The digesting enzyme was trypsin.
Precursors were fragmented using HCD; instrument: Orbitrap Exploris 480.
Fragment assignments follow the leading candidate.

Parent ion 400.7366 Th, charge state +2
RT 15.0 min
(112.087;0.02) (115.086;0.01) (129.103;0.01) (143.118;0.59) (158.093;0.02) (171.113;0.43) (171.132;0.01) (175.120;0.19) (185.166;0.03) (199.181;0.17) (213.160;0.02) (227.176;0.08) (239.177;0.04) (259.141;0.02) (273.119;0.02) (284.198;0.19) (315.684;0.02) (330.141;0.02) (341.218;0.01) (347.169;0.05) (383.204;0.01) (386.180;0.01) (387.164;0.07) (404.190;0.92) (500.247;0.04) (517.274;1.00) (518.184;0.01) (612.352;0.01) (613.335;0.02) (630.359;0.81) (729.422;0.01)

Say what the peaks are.
imm R-NH3 = 112.087; a2 = 143.118; y1-NH3 = 158.093; b2 = 171.113; y1 = 175.120; int. VI-CO = 185.166; int. IL-CO = 199.181; int. VI = 213.160; int. IL = 227.176; y5^2 = 259.141; y2-NH3 = 273.119; b3 = 284.198; y6^2 = 315.684; y3-NH3 = 330.141; int. ILGG = 341.218; y3 = 347.169; y4-H2O = 386.180; y4-NH3 = 387.164; y4 = 404.190; y5-NH3 = 500.247; y5 = 517.274; y6-H2O = 612.352; y6-NH3 = 613.335; y6 = 630.359; y7 = 729.422

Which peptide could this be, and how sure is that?
1. AVILGGDR (very strong)

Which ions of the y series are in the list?
y1, y3, y4, y5, y6 and y7.

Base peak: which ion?
At m/z 517.274 the ion is y5, which denotes the last 5 residues (LGGDR), charge 1+.

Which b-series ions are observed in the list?
b2 and b3.